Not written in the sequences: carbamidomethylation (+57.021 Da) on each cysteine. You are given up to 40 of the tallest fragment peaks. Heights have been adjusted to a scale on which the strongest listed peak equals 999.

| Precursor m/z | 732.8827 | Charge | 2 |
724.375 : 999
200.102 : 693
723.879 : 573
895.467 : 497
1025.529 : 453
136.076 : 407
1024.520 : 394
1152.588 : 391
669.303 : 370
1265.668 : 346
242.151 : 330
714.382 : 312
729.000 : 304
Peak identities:
ion	m/z
imm. Y	136.076
b_2	200.102
LQ internal	242.151
y_5	669.303
parent-H2O²⁺	723.879
parent-NH3²⁺	724.375
y_7	895.467
y_8	1024.520
y_8+i	1025.529
y_9	1152.588
y_10	1265.668
Putative IDs:
1. QALQELLTEYEK	90%
Elemental formula: C65H105N15O23 | Theoretical neutral mass: 1463.7508 Da | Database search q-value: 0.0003 | Neutral mass: 1463.751 Da | Stretches of unproven order: Q1-A2, T8-K12

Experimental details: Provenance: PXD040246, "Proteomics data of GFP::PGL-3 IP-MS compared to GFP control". Taxonomy: Caenorhabditis elegans. Sample details: material: embryos; treatment: heat stress (26 °C); extract: GFP-Trap immunoprecipitation. Digested with trypsin. For these measurements the instrument was Orbitrap Exploris 480 and fragmentation was done by HCD.